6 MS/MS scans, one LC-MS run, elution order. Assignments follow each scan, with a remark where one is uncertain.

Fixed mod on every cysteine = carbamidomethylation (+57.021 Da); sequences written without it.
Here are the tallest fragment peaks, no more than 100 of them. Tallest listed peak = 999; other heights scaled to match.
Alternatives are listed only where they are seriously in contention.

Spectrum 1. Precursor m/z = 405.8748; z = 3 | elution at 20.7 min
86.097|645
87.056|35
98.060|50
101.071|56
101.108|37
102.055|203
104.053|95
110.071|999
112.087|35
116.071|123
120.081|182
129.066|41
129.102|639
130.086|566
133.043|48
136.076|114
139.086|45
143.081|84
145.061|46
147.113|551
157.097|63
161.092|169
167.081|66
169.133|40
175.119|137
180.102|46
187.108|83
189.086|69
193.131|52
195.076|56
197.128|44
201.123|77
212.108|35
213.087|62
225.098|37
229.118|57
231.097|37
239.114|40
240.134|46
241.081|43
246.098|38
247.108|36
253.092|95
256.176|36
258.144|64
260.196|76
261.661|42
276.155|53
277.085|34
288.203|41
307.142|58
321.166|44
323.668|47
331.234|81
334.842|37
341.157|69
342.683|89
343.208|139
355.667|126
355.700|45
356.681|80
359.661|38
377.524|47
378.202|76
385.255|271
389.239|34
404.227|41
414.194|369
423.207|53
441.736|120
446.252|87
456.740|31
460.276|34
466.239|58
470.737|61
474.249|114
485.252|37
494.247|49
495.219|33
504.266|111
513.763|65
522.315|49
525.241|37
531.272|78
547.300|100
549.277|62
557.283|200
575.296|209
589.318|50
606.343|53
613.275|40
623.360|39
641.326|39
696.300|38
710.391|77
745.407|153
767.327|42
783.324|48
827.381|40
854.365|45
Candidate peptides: {"RVSMTHDLEK": "near certain"}
Mods: none; Mass error: -4.3 ppm; Cleavages seen: 8 of 9; Organism: Sparus aurata; Neutral mass: 1214.603 Da; Residues the ladder does not order: R1-V2
Fragment ions:
y1+	147.113
y2+	276.155
y3+	389.239
y4+	504.266
y5+	641.326
y5++	321.166
b2+	256.176
b3+	343.208
b4+	474.249
b5+	575.296
b6++	356.681
b7+	827.381
b7++	414.194
b8++	470.737
y1-H2O+	129.102
y1-NH3+	130.086
y2-H2O+	258.144
b2-NH3++	120.081
b5-H2O+	557.283
a4+	446.252
a5+	547.300
internal VS	187.108
internal DL-CO	201.123
internal HD-CO	225.098
internal DL	229.118
internal TH	239.114
internal HD	253.092
internal HDLE	495.219
imm L/I	86.097
imm K	101.108
imm E	102.055
imm M	104.053
imm H	110.071
imm R-NH3	112.087
Probable co-eluting peptide: EEM[+15.9949]PSTHPIR (3+), giving y1+ 175.119, y2+ 288.203, y3+ 385.255, y4+ 522.315, y5+ 623.360, y6+ 710.391

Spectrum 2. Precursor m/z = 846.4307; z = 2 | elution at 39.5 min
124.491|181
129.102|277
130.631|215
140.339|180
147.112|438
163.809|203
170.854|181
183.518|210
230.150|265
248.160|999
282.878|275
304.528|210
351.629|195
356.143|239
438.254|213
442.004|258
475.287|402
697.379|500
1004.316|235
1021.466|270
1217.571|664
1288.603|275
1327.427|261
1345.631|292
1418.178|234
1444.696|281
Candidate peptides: {"RGPCIIYNQDAGVTK": "very likely"}
Mods: only the fixed ones; Mass error: +0.4 ppm; Cleavages seen: 6 of 14; Organism: Sparus aurata; Neutral mass: 1690.847 Da; Residues the ladder does not order: R1-I6, Y7-D10
Fragment ions:
y1+	147.112
y2+	248.160
y5+	475.287
b6+	697.379
b10+	1217.571
b11+	1288.603
b12+	1345.631
b13+	1444.696
y1-H2O+	129.102
y2-H2O+	230.150

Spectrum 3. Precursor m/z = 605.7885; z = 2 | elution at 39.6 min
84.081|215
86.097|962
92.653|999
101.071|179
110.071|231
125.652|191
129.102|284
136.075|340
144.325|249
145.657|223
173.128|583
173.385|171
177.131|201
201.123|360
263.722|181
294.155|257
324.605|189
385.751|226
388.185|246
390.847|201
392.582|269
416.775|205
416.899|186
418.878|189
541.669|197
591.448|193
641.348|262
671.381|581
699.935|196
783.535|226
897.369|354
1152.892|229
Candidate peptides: {"SLINSEDYNR": "toss-up"}
Neutral mass: 1209.562 Da
Fragment ions:
y7+	897.369
b2+	201.123
a2+	173.128
imm L/I	86.097
imm Y	136.075

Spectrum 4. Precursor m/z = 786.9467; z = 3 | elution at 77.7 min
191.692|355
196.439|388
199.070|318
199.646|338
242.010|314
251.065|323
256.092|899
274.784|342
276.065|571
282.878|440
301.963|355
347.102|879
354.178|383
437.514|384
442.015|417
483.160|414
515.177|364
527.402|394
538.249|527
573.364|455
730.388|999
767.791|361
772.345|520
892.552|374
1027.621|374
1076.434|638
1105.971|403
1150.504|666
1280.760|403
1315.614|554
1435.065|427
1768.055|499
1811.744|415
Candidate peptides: {"DCAVDGECESCCGSFSFEDK": "very likely"}
Mods: only the fixed ones; Mass error: +0.1 ppm; Cleavages seen: 5 of 19; Organism: Sparus aurata; Neutral mass: 2357.818 Da; Residues the ladder does not order: D1-C2, V4-C11, C12-S14, F15-S16, F17-K20
Fragment ions:
y4+	538.249
y6+	772.345
y9+	1076.434
b2+	276.065
b3+	347.102

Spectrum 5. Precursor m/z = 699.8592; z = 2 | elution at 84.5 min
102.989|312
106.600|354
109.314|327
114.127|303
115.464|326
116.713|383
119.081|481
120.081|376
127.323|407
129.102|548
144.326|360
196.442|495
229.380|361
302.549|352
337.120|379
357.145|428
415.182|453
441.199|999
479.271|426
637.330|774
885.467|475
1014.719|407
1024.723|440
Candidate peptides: {"ADIDVNAPDLDIK": "toss-up"}
Neutral mass: 1397.704 Da
Fragment ions:
y8+	885.467
b4+	415.182
y1-H2O+	129.102

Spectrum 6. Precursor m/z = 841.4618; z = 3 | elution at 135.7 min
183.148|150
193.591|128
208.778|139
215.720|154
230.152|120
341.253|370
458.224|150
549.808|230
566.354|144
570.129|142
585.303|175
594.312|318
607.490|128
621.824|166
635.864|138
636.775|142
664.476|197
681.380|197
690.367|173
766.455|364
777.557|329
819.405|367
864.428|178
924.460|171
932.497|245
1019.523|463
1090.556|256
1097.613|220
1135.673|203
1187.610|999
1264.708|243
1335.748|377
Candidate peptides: {"KLVPLLLEDGGEAPASLETALEEK": "very likely"}
Mods: none; Mass error: +4.3 ppm; Cleavages seen: 11 of 23; Organism: Sparus aurata; Neutral mass: 2521.364 Da; Residues the ladder does not order: K1-V3, P4-L6, E8-G11, T19-K24
Fragment ions:
y6+	690.367
y7+	819.405
y8+	932.497
y9+	1019.523
y10+	1090.556
y11+	1187.610
y11++	594.312
b3+	341.253
b6+	664.476
b7+	777.557
b11+	1135.673
b12+	1264.708
b13+	1335.748
y11-H2O++	585.303
internal PLLLE	566.354
internal PLLLED	681.380

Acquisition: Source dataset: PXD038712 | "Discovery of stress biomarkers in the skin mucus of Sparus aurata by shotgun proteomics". The specimen is from Sparus aurata. Gilthead seabream were exposed to mild and more intense levels of different stressors (overcrowding, repeated net-handling, hypoxia) in triplicate tanks, with four fish per tank sampled. Skin mucus proteomes were profiled by shotgun proteomics to find minimally invasive stress biomarkers and stress-related pathway changes. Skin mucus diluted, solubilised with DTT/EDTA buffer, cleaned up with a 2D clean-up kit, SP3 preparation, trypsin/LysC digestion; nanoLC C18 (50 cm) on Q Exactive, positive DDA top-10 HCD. Conditions of this sample: material: skin mucus; treatment: hypoxia. Digestion: trypsin. The measurements were made on Q Exactive.